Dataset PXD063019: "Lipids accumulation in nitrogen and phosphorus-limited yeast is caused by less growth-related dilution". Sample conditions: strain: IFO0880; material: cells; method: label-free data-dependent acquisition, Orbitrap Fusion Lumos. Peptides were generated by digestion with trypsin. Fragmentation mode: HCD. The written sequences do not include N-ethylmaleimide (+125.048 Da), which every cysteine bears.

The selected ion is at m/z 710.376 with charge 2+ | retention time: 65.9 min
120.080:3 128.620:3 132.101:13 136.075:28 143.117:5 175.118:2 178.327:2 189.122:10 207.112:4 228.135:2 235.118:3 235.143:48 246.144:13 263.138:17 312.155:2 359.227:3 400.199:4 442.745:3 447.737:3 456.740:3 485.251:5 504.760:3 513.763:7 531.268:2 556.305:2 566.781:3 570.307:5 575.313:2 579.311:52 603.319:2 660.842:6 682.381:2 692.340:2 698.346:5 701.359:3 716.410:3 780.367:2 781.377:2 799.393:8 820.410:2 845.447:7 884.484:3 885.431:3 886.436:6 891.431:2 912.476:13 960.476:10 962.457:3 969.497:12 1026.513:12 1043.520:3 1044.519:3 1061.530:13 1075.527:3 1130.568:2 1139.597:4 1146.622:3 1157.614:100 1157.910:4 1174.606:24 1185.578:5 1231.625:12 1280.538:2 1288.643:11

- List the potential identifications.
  {"VYPSRLEDTLGGI": "firm, 99%"}

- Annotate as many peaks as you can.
  1157.61 y11
579.31 y11++
235.14 a2
136.08 imm Y
1174.61 b10
263.14 b2
1061.53 b9
246.14 y3
132.10 y1
1231.63 b11
1288.64 b12
189.12 y2
960.48 b8
845.45 b7
660.84 y12++
698.35 int PSRLED
570.31 y11-H2O++
1139.60 y11-H2O
1044.52 b9-H2O isotope
716.41 b6
701.36 p-H2O++
1043.52 b9-H2O
359.23 y4
603.32 b5
531.27 b9++
228.14 y3-H2O

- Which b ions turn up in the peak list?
  b2, b5, b6, b7, b8, b9, b10, b11 and b12.

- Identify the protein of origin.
  RHTO0S31e00342g1_1 (RHTO0S_31e00342g, A0A061BRP4, Rhodotorula toruloides), residues 656 to 668; the same sequence is also encoded elsewhere (other genes: 1).

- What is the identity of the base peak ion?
  The annotation at m/z 1157.614 is y11, which stands for the last 11 residues (PSRLEDTLGGI), charge 1+.